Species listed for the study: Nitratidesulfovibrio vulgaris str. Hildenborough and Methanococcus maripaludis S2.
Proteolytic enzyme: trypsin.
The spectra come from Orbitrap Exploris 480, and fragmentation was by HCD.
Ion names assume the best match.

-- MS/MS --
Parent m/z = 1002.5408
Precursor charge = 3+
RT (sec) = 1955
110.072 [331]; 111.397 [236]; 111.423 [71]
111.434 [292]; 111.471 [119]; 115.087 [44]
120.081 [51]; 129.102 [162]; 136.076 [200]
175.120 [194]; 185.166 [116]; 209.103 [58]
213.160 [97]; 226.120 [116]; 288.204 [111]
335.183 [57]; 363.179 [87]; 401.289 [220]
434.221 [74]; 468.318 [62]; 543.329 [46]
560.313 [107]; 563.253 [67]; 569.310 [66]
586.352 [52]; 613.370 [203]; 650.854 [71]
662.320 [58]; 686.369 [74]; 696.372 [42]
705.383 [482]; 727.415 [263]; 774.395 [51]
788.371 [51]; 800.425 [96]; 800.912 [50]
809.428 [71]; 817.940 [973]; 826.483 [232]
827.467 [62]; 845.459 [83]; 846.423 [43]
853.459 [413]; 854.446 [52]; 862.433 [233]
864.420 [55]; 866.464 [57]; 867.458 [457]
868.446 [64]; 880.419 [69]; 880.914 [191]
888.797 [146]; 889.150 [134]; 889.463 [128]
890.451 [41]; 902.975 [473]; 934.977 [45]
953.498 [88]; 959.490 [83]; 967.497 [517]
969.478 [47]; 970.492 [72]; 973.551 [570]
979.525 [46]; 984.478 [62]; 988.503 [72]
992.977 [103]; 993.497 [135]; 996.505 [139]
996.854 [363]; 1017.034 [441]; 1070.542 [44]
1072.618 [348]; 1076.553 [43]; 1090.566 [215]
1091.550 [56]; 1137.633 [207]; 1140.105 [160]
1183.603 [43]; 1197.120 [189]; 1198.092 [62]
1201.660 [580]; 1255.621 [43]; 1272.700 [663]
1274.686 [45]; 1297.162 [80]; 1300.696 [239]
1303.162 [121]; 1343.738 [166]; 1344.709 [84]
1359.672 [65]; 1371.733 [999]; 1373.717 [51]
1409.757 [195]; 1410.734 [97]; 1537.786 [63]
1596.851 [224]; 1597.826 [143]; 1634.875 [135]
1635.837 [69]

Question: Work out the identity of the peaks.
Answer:
* 110.072 = imm H
* 120.081 = imm F
* 136.076 = imm Y
* 175.120 = y1
* 185.166 = a2
* 209.103 = internal-HA
* 213.160 = b2
* 226.120 = internal-PQ
* 288.204 = y2
* 363.179 = internal-PQH
* 401.289 = y3
* 560.313 = b11-H2O++
* 613.370 = y5
* 650.854 = b12++
* 686.369 = b13++
* 696.372 = y12-H2O++
* 705.383 = y12++
* 727.415 = y6
* 809.428 = y14-NH3++
* 817.940 = y14++
* 826.483 = y7
* 853.459 = y15++
* 867.458 = b16++
* 902.975 = b17++
* 967.497 = b18++
* 973.551 = y8
* 996.854 = parent-NH3+++
* 1017.034 = b19++
* 1072.618 = y9
* 1090.566 = b20++
* 1137.633 = b11
* 1140.105 = b21++
* 1197.120 = b22++
* 1201.660 = y10
* 1272.700 = y11
* 1300.696 = b12
* 1303.162 = b24++
* 1343.738 = a13
* 1371.733 = b13
* 1409.757 = y12
* 1596.851 = b15
* 1634.875 = y14

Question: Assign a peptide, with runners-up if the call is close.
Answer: VLEAPRAELSAYAPQHAEVFVNPDIIR (0.99)